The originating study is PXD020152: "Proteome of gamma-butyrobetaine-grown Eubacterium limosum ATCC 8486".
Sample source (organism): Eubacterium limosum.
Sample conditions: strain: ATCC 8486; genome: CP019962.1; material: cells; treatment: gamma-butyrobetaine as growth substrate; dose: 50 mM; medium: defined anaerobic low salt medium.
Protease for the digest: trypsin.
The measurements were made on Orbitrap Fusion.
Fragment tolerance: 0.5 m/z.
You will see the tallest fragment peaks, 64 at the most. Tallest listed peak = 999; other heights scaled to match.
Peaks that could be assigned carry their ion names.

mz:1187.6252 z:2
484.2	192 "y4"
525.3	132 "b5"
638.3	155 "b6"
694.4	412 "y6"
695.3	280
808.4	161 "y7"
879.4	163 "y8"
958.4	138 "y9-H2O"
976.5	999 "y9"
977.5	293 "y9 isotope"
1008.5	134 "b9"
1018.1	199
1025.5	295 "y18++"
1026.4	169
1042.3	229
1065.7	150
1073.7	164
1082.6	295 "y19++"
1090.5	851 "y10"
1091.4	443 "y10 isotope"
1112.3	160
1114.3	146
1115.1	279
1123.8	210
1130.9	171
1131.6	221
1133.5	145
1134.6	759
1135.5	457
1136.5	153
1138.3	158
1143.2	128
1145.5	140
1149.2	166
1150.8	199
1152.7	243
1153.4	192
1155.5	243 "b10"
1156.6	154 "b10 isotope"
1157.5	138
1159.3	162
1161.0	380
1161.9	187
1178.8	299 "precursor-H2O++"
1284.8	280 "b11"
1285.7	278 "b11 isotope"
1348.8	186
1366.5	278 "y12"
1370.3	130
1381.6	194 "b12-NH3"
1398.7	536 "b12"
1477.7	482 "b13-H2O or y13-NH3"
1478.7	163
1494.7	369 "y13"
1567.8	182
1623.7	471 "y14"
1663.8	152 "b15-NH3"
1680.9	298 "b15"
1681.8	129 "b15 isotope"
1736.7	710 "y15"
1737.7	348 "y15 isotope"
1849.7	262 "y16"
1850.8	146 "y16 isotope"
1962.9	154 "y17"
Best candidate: IPNSIILEQFENPANPIAHEK
Probability correct: 99%
Calculated monoisotopic mass: 2373.2329 Da
Precursor error: +1.3 ppm
Bond coverage: 15 of 20
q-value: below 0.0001
Neutral mass: 2373.236 Da